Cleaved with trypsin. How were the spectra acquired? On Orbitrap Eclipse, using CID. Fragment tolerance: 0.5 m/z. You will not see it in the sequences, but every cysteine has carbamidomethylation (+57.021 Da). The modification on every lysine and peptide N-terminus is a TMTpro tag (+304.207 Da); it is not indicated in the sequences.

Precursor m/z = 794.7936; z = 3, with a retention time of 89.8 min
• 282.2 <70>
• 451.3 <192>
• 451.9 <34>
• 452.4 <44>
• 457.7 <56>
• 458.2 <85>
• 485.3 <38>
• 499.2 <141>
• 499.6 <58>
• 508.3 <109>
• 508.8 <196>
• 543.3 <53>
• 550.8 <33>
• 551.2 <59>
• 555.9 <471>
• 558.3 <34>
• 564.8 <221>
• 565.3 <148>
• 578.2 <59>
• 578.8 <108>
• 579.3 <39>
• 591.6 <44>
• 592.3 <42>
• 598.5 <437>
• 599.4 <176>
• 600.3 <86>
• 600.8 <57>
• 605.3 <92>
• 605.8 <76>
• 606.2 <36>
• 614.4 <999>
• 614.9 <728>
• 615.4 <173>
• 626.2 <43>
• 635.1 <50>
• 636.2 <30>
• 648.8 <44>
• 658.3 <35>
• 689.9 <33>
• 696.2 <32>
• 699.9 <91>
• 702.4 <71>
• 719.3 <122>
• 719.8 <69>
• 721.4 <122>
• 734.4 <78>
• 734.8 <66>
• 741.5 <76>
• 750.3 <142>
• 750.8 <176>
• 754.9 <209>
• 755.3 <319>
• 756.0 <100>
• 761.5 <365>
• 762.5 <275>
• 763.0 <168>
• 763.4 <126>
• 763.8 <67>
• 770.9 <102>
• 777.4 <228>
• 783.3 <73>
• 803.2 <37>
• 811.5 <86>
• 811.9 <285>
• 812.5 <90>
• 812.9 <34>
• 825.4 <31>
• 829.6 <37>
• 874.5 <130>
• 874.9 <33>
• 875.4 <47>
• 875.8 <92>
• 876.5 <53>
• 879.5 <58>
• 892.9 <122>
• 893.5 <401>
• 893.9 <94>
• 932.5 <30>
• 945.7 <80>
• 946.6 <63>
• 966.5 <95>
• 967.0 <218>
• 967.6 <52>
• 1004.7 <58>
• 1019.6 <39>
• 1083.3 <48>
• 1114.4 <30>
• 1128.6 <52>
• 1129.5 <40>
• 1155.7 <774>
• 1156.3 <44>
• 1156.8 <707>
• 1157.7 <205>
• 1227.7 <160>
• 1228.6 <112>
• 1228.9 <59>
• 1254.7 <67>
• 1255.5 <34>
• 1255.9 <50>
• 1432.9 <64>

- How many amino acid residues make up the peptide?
  16 residues in total.

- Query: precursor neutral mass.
  Using (m/z − 1.00728) × 3, the mass is 2381.359 Da.

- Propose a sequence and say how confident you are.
  AQESGHTIVPLALYFK
Match confidence: confident

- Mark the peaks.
  451.3,y1
508.3,b7^2+
555.9,b8-18^2+
564.8,b8^2+
598.5,y2
599.4,y2 isotope
605.3,a3 or b9-18^2+
614.4,b9^2+
702.4,b4-18
719.3,b11^2+
755.3,b12^2+
761.5,y3
777.4,b5
811.9,b13^2+
874.5,y4
875.8,y13^2+
893.5,b14^2+
945.7,y5
967.0,b15^2+
1128.6,b8
1129.5,b8 isotope
1155.7,y7
1227.7,b9
1228.6,b9 isotope
1254.7,y8
1255.5,y8 isotope

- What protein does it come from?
  SsrA-binding protein (smpB, A0A291Q9N4), residues 112 to 127.